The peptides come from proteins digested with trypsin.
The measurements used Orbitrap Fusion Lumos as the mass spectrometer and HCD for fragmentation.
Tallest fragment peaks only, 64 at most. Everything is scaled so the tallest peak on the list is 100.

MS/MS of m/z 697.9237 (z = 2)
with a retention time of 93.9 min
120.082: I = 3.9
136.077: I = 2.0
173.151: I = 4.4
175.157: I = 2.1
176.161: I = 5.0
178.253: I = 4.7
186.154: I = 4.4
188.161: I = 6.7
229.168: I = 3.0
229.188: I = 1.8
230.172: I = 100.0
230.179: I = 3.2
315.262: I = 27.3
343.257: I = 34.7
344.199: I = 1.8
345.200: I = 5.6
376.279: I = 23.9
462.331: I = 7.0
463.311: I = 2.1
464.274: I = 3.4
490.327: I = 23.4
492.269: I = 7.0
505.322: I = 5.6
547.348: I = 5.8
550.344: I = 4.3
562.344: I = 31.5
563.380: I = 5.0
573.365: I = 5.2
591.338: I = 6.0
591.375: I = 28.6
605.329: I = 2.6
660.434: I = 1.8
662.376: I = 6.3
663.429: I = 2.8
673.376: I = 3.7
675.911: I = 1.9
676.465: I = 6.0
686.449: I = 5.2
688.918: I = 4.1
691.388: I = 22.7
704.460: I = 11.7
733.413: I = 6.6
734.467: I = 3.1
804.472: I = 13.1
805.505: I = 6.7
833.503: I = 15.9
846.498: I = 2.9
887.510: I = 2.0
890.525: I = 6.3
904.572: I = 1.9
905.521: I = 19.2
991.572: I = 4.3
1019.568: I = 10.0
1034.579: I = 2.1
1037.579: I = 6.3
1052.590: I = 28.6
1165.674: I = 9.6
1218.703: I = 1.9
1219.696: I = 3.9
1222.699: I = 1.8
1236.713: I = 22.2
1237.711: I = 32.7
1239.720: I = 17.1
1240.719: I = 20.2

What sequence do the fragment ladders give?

From precursor m/z 697.9237 and charge 2+, the neutral mass comes to 1393.833 Da.

y series | from C-terminus | start H2O + H+ (19.018):
y1 376.279: +357.261 = K(+229.16)
y2 505.322: +129.043 = E
y3 562.344: +57.022 = G
y4 691.388: +129.044 = E
y5 804.472: +113.084 = L/I
y6 905.521: +101.049 = T
y7 1052.590: +147.069 = F
MH+ exceeds the last y ion by 342.25, corresponding to L/I with the terminal +229.16

The b series is read from the N-terminus and starts from a proton (1.007):
b1 343.257: +342.250 = L/I with the terminal +229.16
b2 490.327: +147.070 = F
b3 591.375: +101.048 = T
b4 704.460: +113.085 = L/I
b5 833.503: +129.043 = E
b6 890.525: +57.022 = G
b7 1019.568: +129.043 = E
Between the last b ion and the whole peptide (MH+ - H2O): 357.26 = K(+229.16)

The spectrum matches [TMT6plex]-LFTIEGEK[TMT6plex], whose calculated mass is 1393.822 Da. The masses do not tell L from I, so that choice is not read from the ladders.

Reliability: almost certain, 99%
Peak identities: {"y1": 376.279, "y2": 505.322, "y3": 562.344, "y4": 691.388, "y5": 804.472, "y6": 905.521, "y7": 1052.590, "b1": 343.257, "b2": 490.327, "b3": 591.375, "b4": 704.460, "b5": 833.503, "b6": 890.525, "b7": 1019.568, "y4-18": 673.376, "y6-18": 887.510, "y7-18": 1034.579, "b3-18": 573.365, "b4-18": 686.449, "a1": 315.262, "a2": 462.331, "a3": 563.380, "a4": 676.465, "a5": 805.505, "a7": 991.572, "parent-18^2+": 688.918, "F immonium": 120.082, "tag ion": 230.172}